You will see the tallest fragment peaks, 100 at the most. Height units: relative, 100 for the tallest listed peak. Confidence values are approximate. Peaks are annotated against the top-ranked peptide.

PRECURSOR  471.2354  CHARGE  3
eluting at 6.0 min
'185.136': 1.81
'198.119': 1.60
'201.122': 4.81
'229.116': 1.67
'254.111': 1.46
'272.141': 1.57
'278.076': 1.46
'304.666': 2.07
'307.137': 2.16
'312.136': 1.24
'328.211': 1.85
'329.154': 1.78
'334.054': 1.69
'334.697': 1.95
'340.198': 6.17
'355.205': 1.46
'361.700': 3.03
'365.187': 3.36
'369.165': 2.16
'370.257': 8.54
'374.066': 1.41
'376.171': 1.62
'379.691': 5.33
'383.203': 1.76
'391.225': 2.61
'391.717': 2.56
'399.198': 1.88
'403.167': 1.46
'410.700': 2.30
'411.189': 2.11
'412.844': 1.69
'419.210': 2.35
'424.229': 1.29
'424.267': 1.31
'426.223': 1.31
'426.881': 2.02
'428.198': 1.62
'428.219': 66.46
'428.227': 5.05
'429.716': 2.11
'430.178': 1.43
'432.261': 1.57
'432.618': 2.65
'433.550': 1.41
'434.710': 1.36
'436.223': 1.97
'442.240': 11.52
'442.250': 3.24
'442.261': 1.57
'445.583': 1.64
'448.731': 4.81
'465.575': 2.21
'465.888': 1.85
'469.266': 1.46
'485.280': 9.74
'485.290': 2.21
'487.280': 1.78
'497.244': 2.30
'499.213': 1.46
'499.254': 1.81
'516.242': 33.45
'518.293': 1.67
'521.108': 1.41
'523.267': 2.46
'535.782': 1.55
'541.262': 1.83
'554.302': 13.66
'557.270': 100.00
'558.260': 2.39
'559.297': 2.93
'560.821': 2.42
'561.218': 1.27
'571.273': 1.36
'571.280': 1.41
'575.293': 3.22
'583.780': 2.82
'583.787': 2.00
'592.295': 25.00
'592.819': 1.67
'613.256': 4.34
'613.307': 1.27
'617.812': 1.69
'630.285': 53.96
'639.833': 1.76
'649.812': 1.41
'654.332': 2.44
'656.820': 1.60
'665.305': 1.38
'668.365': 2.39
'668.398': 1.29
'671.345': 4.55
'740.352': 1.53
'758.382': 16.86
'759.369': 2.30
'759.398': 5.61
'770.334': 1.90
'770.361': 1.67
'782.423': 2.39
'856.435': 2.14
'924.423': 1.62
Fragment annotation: y4 (516.242); y5 +N (630.285); y6 +K (758.382); y6^2 (379.691); y7^2 +P (428.219); y10^2 +GRD (592.295); b2 +DI (229.116); b4 +GR (442.240); b5 +D (557.270); b6 +P (654.332); b7 +K (782.423); b7^2 (391.717); b8^2 +N (448.731); b11^2 +PRE (639.833); y4-NH3 (499.213); y5-NH3 (613.256); y5-NH3^2 (307.137); y7-H2O^2 (419.210); y10-NH3^2 (583.780); b4-H2O (424.229); b7-NH3^2 (383.203); a2 (201.122); int PKN (340.198); int NPRE (497.244)
Proposed sequence: DIGRDPKNPRED
How sure: 0.99
PTMs: none | Elemental formula: C57H94N20O22 | Calculated monoisotopic mass: 1410.6852 Da | Share of listed intensity explained: 67% | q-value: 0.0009

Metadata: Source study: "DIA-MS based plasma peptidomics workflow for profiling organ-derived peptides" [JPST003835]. Species of origin: Mus musculus. Enzyme: none (no digestion step). Measurements were performed with timsTOF HT as the instrument.